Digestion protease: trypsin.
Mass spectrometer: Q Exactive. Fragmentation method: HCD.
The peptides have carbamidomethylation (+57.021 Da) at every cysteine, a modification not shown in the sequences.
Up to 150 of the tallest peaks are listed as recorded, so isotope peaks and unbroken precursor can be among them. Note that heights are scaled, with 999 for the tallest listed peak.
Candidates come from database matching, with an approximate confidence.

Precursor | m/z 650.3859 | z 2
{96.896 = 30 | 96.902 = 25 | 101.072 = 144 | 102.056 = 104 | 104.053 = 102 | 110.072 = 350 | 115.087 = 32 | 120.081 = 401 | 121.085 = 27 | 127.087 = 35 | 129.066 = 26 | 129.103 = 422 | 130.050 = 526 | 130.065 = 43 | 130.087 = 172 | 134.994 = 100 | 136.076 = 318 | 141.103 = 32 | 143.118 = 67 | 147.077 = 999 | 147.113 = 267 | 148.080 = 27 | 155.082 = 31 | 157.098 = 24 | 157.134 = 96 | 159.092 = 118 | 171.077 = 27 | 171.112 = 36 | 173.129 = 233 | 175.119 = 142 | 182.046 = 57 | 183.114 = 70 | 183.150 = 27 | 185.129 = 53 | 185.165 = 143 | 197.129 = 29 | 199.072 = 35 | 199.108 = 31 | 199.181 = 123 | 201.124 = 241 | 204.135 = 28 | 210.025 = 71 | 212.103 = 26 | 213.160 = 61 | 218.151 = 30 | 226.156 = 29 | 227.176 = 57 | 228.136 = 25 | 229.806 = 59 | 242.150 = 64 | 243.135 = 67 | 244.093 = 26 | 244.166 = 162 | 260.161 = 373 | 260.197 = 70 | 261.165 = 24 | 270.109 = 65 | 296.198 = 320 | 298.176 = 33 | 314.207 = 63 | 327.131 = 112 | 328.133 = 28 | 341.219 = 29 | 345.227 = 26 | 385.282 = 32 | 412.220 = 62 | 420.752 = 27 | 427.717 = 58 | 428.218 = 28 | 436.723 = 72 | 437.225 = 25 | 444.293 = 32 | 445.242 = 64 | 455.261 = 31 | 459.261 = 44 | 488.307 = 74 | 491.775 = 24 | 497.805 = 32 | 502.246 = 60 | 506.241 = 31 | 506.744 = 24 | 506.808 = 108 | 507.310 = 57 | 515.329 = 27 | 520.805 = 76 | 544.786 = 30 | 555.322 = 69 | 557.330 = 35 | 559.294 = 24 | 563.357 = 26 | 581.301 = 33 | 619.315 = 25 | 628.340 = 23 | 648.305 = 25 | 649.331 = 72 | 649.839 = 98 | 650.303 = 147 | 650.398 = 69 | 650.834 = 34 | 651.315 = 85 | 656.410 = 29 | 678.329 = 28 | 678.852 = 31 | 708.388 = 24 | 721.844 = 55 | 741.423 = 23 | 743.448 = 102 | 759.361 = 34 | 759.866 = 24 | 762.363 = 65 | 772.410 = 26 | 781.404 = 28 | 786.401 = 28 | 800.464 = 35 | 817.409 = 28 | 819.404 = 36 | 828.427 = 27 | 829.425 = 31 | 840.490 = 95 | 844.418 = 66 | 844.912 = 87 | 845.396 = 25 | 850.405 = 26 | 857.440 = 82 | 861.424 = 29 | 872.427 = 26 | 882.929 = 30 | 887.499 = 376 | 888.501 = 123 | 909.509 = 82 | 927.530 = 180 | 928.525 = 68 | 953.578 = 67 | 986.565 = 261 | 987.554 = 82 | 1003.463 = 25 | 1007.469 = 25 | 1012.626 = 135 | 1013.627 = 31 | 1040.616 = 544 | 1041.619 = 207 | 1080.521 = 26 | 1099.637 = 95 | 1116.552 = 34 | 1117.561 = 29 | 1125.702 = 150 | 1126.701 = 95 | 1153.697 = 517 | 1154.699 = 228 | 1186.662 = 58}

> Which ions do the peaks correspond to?
147.077 y1 +Q | 260.161 y2 +L | 557.330 y5 +PSL | 800.464 y7 +RS | 887.499 y8 +S | 986.565 y9 +V | 1099.637 y10 +L | 1186.662 y11 +S | 201.124 b2 +LS | 314.207 b3 +L | 656.410 b6 +VSR | 743.448 b7 +S | 840.490 b8 +P | 420.752 b8^2+ | 927.530 b9 +S | 1040.616 b10 +L | 520.805 b10^2+ | 1153.697 b11 +L | 129.066 y1-H2O | 130.050 y1-NH3 | 242.150 y2-H2O | 243.135 y2-NH3 | 183.114 b2-H2O | 296.198 b3-H2O | 909.509 b9-H2O | 455.261 b9-H2O^2+ | 173.129 a2 | 1125.702 a11 | 185.165 LV-CO internal | 199.181 LL-CO internal | 213.160 LV internal | 227.176 LL internal | 298.176 PSL internal | 101.072 immonium Q | 148.080 y1 iso1 | 261.165 y2 iso1 | 888.501 y8 iso1 | 928.525 b9 iso1 | 1041.619 b10 iso1 | 1126.701 a11 iso1 | 1154.699 b11 iso1

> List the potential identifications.
1. LSLVSRSPSLLQ: firm

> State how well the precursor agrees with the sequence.
The calculated m/z equals 650.3852; accordingly, the error equals +1.1 ppm.

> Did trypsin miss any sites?
The enzyme failed to cut after R6, giving a count of 1.

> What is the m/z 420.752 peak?
The identity of the m/z 420.752 peak is b8^2+: the first 8 residues (LSLVSRSP), charge 2+.

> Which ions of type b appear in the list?
b2, b3, b6, b7, b8, b9, b10 and b11.